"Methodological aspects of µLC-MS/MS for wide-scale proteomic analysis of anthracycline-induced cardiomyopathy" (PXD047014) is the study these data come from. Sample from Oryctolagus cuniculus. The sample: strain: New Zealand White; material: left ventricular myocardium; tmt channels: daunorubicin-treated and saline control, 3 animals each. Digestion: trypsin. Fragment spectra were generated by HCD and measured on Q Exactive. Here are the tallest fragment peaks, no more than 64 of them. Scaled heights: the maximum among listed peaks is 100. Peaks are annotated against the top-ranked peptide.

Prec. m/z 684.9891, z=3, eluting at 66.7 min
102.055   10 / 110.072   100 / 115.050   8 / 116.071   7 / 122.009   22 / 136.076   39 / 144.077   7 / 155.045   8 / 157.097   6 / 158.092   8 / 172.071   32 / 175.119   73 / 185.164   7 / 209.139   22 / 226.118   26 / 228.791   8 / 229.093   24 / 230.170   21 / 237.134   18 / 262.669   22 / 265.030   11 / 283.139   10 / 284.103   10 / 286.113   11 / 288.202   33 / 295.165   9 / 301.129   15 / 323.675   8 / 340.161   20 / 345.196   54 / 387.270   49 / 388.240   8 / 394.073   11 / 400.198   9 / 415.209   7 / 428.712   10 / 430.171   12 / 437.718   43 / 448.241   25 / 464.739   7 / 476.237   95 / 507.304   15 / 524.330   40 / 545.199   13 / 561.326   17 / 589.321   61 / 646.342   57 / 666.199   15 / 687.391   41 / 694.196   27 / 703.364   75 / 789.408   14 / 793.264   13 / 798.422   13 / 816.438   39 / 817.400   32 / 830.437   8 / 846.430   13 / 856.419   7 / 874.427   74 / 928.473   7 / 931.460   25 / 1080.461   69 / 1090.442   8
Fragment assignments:
ion	m/z
y1+ +R	175.119
y2+ +I	288.202
y3+ +V	387.270
y4+ +H	524.330
y4++	262.669
y5+ +Y	687.391
y6+ +E	816.438
y7+ +D	931.460
y8+ +C(mmts)	1080.461
b1+ +(tmt)-D	345.196
b2+ +M	476.237
b3+ +L	589.321
b4+ +G	646.342
b5+ +G	703.364
b6+ +N	817.400
b7+ +G	874.427
y1-NH3+	158.092
y4-NH3+	507.304
y6-H2O+	798.422
b7-H2O+	856.419
a2+	448.241
a3+	561.326
a6+	789.408
a7+	846.430
int(GG)	115.050
int(GN-CO)	144.077
int(GV)	157.097
int(GN)	172.071
int(HV-CO)	209.139
int(GGN)	229.093
int(HV)	237.134
int(C(mmts)D)	265.030
int(GGNG)	286.113
int(YH)	301.129
int(C(mmts)DE)	394.073
int(YHV)	400.198
int(EYH)	430.171
int(DEYH)	545.199
immonium E	102.055
immonium H	110.072
immonium Y	136.076
cleaved tag	230.170
Sequences that fit:
  (tmt)-DMLGGNGVC(mmts)DEYHVIR (99%)
Calculated monoisotopic mass: 2051.9430 Da | Error: +1.2 ppm | Share of listed intensity explained: 82% | Backbone bonds with an ion: 15 of 15 | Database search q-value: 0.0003 | From protein: Glutaryl-CoA dehydrogenase, mitochondrial (GCDH, G1T2E6) | Residues: 438-453 | Precursor neutral mass: 2051.945 Da